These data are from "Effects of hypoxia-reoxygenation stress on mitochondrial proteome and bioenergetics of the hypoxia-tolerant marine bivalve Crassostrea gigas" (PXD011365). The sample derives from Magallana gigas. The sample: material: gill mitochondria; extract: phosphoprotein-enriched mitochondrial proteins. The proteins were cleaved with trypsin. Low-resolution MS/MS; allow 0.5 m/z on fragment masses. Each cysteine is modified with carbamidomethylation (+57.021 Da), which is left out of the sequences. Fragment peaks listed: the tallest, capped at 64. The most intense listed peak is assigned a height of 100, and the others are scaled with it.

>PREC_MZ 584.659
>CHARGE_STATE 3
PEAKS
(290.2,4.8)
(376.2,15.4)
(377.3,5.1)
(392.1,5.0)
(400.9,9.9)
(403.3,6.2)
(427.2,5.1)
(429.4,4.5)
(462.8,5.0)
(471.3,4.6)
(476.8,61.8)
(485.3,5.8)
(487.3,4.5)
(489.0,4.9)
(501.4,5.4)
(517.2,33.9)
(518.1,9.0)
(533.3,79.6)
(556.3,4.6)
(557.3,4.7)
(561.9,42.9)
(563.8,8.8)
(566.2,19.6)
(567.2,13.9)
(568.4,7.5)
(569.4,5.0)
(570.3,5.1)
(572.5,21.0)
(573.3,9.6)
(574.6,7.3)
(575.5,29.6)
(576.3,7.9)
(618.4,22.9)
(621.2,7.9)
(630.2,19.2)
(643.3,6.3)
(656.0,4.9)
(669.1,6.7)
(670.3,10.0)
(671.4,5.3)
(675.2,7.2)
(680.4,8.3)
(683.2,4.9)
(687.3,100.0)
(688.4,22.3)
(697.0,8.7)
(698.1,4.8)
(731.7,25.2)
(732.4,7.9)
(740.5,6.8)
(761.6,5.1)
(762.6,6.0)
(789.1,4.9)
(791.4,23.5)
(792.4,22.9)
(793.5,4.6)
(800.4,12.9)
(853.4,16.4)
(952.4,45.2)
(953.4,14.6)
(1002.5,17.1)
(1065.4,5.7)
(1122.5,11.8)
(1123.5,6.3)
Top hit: LPNLTGEQVLGLNLDR
How sure: 90%
PTMs: none
Chemical formula: C76H130N22O25
Theoretical neutral mass: 1750.9577 Da
Bond coverage: 7 of 15
Residues whose order the peaks leave open: L1-Q8, D15-R16
Matched peaks: y6 = 687.3; b10++ = 533.3; b9++ = 476.8; b9 = 952.4; b11++ = 561.9; y4 = 517.2; b14++ = 731.7; b12++ = 618.4; y6 M+1 = 688.4; y5 = 630.2; b8 = 853.4; b9 M+1 = 953.4; y7 = 800.4; b11 = 1122.5; y6-NH3 = 670.3; y7++ = 400.9; y4 M+1 = 518.1; b11 M+1 = 1123.5; y3 = 403.3; b10 = 1065.4; y6-NH3 M+1 = 671.4; b8++ = 427.2; y2 = 290.2